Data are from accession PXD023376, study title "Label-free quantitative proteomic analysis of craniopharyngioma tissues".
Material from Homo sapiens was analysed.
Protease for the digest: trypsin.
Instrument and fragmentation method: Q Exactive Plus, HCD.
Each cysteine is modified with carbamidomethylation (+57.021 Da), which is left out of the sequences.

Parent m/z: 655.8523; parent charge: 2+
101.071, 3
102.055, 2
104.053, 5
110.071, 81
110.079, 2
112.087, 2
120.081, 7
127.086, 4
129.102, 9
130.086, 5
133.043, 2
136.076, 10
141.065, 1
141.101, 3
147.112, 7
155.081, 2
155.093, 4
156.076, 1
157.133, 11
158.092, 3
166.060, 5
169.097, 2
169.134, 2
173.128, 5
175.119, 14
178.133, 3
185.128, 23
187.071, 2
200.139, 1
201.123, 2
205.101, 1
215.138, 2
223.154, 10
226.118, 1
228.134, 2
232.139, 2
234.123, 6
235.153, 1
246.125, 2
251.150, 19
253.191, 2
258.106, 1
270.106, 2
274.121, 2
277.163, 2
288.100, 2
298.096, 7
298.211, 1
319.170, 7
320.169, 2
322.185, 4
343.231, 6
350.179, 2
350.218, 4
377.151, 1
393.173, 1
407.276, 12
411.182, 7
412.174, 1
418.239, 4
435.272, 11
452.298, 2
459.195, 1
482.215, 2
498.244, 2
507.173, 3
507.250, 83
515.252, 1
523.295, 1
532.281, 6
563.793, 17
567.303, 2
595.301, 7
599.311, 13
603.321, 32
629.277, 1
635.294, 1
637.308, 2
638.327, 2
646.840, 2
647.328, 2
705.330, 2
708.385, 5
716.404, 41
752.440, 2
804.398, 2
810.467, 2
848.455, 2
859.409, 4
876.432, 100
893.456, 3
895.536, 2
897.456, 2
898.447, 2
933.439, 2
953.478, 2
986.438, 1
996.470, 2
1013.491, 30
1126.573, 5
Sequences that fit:
1. LALHCIANVGSR: 0.99
Modified residues: only the fixed ones; Matched intensity: 78%; Bond coverage: 10 of 11; Species: Homo sapiens; Neutral mass: 1309.690 Da
Matched peaks: immonium H at 110.071 | immonium R-NH3 at 112.087 | immonium C(cam) at 133.043 | a2 at 157.133 | y1-NH3 at 158.092 | y1 at 175.119 | b2 at 185.128 | internal LH-CO at 223.154 | internal CI-CO at 246.125 | internal LH at 251.150 | internal CI at 274.121 | internal HC at 298.096 | b3 at 298.211 | y3 at 319.170 | internal ALH at 322.185 | a4 at 407.276 | internal LHC at 411.182 | y4 at 418.239 | b4 at 435.272 | internal ALHC at 482.215 | y9-H2O^2 at 498.244 | y9^2 at 507.250 | y5-NH3 at 515.252 | y5 at 532.281 | y10^2 at 563.793 | a5 at 567.303 | b5 at 595.301 | y11^2 at 599.311 | y6 at 603.321 | p-H2O^2 at 646.840 | b6 at 708.385 | y7 at 716.404 | y8-NH3 at 859.409 | y8 at 876.432 | b8 at 893.456 | y9-NH3 at 996.470 | y9 at 1013.491 | y10 at 1126.573